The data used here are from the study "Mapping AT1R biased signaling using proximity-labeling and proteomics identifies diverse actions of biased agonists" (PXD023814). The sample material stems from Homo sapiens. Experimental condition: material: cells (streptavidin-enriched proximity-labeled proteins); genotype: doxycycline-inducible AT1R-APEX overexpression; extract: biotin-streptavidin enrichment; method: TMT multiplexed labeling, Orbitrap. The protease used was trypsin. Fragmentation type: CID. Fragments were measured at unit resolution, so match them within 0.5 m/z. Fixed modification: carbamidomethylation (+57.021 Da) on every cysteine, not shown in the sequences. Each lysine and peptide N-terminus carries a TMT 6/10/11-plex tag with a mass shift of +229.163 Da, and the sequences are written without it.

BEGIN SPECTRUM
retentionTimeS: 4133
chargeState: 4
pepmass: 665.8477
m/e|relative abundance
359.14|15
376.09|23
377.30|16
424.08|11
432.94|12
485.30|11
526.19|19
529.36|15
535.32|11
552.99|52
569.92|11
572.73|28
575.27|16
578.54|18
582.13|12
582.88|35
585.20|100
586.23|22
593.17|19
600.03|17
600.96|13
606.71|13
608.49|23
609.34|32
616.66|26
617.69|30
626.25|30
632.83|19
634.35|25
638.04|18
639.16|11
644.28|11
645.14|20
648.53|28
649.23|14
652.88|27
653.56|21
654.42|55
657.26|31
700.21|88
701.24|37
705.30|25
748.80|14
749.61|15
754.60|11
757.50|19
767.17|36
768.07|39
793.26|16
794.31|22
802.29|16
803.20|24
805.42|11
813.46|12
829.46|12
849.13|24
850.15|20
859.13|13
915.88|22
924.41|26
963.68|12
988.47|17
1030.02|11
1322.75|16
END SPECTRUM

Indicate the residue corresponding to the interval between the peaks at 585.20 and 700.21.
The spacing of 115.01 matches aspartate (D), whose residue mass is 115.03.

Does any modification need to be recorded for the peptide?
None.

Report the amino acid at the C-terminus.
Arginine, i.e. R.

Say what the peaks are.
585.20 = y5, 700.21 = y6, 701.24 = y6 iso1, 767.17 = b5 or b13²⁺, 582.88 = b9²⁺, 652.88 = b11-H2O²⁺, 924.41 = b16²⁺, 705.30 = y13²⁺, 586.23 = y5 iso1, 593.17 = b3, 802.29 = b14²⁺, 1322.75 = b11, 575.27 = b3-H2O, 529.36 = y9²⁺, 359.14 = y3, 748.80 = y14²⁺, 813.46 = y7

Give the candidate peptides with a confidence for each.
{"SLYSSPVNSSAPLAEDIDPELAR": "99%"}

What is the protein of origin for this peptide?
Hepatocyte growth factor-regulated tyrosine kinase substrate (HGS, O14964), residues 306 to 328.

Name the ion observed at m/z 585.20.
m/z 585.20 is assigned as y5, that is, the last 5 residues (PELAR), charge 1+.

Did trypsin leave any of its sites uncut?
It has none.

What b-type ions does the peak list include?
b3, b9, b11, b14 and b16.